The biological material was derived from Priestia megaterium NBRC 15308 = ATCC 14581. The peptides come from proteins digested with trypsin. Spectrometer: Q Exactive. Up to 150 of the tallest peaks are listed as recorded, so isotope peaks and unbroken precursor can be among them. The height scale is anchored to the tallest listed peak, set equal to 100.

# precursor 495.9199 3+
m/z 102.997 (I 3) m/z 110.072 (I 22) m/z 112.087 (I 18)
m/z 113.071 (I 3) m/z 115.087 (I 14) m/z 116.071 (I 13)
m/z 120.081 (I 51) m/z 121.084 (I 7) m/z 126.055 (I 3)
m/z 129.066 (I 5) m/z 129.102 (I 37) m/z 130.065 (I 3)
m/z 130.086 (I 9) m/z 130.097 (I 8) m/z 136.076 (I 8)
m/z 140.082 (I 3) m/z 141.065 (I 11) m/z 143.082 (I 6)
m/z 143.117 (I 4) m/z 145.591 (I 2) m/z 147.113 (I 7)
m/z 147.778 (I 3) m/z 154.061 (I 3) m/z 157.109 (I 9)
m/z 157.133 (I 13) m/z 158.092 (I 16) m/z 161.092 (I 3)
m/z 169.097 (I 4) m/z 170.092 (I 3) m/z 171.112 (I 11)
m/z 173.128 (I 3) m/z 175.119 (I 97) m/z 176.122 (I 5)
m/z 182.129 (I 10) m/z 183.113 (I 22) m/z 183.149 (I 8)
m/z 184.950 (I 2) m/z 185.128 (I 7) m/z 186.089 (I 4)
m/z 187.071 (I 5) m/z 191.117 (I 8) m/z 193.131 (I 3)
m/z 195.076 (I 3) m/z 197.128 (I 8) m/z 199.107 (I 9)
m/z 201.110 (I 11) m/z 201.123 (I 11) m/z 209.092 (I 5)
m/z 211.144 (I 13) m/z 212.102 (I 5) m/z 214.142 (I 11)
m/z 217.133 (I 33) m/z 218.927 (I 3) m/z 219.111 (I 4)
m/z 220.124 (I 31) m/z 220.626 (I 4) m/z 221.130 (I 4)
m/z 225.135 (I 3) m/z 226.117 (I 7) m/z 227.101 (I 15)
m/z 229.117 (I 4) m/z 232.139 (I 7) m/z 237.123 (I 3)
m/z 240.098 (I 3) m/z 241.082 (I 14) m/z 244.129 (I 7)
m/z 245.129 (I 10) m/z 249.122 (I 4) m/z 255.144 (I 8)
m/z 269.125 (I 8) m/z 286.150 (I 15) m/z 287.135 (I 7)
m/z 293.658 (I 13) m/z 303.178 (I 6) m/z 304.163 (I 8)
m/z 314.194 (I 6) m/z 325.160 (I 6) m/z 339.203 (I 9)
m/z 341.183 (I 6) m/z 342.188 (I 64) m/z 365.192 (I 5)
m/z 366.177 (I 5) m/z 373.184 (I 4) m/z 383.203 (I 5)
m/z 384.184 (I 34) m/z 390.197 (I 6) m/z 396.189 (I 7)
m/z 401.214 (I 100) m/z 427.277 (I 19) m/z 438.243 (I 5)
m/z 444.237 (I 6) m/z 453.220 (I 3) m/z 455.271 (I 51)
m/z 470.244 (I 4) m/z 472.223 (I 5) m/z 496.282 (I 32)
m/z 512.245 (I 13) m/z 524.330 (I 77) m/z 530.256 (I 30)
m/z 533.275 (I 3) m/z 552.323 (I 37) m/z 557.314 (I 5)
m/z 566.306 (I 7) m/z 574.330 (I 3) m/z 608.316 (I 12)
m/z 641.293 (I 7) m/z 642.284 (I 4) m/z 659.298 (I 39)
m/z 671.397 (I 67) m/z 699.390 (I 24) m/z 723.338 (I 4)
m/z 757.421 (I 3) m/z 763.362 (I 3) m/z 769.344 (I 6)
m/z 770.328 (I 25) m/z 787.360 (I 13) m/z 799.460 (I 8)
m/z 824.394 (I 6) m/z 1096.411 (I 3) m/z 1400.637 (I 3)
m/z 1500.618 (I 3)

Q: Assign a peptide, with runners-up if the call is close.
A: ANRLPFQEEPER
How sure: confident

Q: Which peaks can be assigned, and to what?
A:
* 175.12 = y1
* 304.16 = y2
* 401.21 = y3
* 201.11 = y3^2
* 530.26 = y4
* 659.30 = y5
* 787.36 = y6
* 186.09 = b2
* 342.19 = b3
* 455.27 = b4
* 552.32 = b5
* 699.39 = b6
* 157.11 = y1-H2O
* 286.15 = y2-H2O
* 287.14 = y2-NH3
* 383.20 = y3-H2O
* 384.18 = y3-NH3
* 512.25 = y4-H2O
* 641.29 = y5-H2O
* 769.34 = y6-H2O
* 770.33 = y6-NH3
* 325.16 = b3-NH3
* 438.24 = b4-NH3
* 158.09 = a2
* 314.19 = a3
* 427.28 = a4
* 524.33 = a5
* 671.40 = a6
* 183.15 = int. LP-CO
* 199.11 = int. EP-CO
* 209.09 = int. EP-H2O
* 211.14 = int. LP
* 217.13 = int. PF-CO
* 227.10 = int. EP
* 245.13 = int. PF
* 373.18 = int. PFQ
* 112.09 = R-NH3 immonium
* 120.08 = F immonium
* 121.08 = F immonium 13C
* 176.12 = y1 13C

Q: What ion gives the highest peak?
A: At m/z 401.214 the ion is y3, which denotes the last 3 residues (PER), charge 1+.

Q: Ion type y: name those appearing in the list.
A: y1, y2, y3, y4, y5 and y6.

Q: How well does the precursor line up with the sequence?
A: The calculated m/z equals 495.9197; accordingly, the error equals +0.5 ppm.

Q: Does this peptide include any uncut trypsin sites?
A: 1, after R3.